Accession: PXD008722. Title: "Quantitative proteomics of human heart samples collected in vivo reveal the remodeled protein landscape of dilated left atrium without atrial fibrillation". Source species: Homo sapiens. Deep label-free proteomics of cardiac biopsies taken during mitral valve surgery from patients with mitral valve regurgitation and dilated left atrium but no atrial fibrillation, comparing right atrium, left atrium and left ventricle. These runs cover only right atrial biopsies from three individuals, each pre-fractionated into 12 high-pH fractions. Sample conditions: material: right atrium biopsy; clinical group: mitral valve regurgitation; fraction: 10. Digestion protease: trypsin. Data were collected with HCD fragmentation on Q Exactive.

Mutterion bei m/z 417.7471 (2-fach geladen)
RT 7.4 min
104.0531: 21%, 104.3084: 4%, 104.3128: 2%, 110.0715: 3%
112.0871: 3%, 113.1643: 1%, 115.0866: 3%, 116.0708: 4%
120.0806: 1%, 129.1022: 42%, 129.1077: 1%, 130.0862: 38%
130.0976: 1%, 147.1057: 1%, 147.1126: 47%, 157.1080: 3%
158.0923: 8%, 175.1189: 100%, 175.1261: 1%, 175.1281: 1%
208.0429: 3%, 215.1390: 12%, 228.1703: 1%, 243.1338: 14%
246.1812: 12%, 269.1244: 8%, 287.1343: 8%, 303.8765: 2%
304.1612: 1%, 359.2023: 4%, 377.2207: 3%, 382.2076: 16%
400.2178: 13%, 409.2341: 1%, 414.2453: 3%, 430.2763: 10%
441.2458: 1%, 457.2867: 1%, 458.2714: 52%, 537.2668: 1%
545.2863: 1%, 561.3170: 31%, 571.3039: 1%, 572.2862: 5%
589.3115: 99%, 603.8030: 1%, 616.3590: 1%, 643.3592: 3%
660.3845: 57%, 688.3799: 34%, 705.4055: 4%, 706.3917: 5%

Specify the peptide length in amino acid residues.
A total of 7 residues.

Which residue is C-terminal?
Lysine, i.e. K.

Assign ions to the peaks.
147.1126  y1 +K
246.1812  y2 +V
377.2207  y3 +M
359.2023  b3 +RTT
458.2714  b4 +V
589.3115  b5 +M
688.3799  b6 +V
129.1022  y1-18
130.0862  y1-17
228.1703  y2-18
441.2458  b4-17
571.3039  b5-18
572.2862  b5-17
430.2763  a4
561.3170  a5
660.3845  a6
409.2341  prec-17(2+)
104.0531  immonium M
112.0871  immonium R-17

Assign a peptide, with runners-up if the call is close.
RTTVMVK, 98%